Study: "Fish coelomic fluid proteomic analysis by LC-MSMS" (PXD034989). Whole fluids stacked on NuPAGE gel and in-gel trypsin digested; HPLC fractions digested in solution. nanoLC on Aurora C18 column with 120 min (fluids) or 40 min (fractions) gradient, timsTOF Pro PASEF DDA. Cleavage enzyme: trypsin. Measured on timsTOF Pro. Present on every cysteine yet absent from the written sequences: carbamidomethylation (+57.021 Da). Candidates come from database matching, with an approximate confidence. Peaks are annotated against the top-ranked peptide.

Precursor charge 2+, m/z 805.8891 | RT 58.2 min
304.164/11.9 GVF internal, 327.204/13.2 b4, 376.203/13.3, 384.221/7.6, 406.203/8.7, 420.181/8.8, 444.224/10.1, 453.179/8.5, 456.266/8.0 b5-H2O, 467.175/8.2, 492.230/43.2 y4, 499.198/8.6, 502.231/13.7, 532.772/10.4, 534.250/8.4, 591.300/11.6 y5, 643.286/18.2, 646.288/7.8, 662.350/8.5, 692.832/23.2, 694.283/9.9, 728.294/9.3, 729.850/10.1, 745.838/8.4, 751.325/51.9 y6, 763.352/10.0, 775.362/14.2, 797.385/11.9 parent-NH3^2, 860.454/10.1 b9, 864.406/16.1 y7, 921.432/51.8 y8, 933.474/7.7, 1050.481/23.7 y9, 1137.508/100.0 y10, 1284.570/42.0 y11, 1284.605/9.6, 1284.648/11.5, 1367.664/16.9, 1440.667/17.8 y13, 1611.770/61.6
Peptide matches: {"AVGVFSEGICVSEEK": "99%"}
Modifications: only the fixed ones
Calculated monoisotopic mass: 1609.7658 Da
Precursor error: -1.3 ppm
Explained intensity: 55%
Cleavages seen: 9 of 14
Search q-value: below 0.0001
Order not shown by the fragments: A1-V2, G3-V4, S12-K15